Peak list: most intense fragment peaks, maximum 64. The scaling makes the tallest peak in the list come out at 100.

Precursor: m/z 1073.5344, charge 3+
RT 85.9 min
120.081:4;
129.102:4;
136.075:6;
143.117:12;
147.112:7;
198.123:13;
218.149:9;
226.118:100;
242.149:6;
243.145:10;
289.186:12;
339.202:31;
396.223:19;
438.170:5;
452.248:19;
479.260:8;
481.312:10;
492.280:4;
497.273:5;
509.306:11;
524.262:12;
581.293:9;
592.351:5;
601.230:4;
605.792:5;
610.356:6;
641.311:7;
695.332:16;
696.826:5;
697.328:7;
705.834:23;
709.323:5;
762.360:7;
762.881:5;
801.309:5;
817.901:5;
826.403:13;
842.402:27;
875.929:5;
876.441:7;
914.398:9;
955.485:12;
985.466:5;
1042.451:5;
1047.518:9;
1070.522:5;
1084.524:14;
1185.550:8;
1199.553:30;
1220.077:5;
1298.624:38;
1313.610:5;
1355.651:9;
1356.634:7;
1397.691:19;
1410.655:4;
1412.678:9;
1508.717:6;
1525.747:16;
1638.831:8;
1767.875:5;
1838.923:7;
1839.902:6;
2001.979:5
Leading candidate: GLPQLGTLGAGN(deam)HYAEIQVVDEIFNEYAAK [80%] / none of these [20%]
Measured neutral mass: 3217.581 Da
Labelled peaks:
  120.081 imm F
  129.102 y1-18
  136.075 imm Y
  143.117 a2
  147.112 y1
  198.123 int(PQ-28)
  218.149 y2
  226.118 int(PQ)
  242.149 int(QL)
  289.186 y3
  339.202 int(LPQ)
  396.223 b4
  452.248 y4
  481.312 a5
  492.280 b5-17
  497.273 int(PQLGT)
  509.306 b5
  581.293 y5
  610.356 int(PQLGTL)
  695.332 y6
  842.402 y7
  875.929 y15-17^2
  955.485 y8
  1084.524 y9
  1199.553 y10
  1220.077 y22^2
  1298.624 y11
  1355.651 y25^2
  1397.691 y12
  1508.717 y13-17
  1525.747 y13
  1638.831 y14
  1767.875 y15
  1838.923 y16
  2001.979 y17

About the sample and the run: The sample was taken from Mus musculus. Conditions of this sample: material: male germ cells; fraction: fraction 3. The sample was digested using trypsin. Mass spectrometer Q Exactive HF, fragmentation HCD.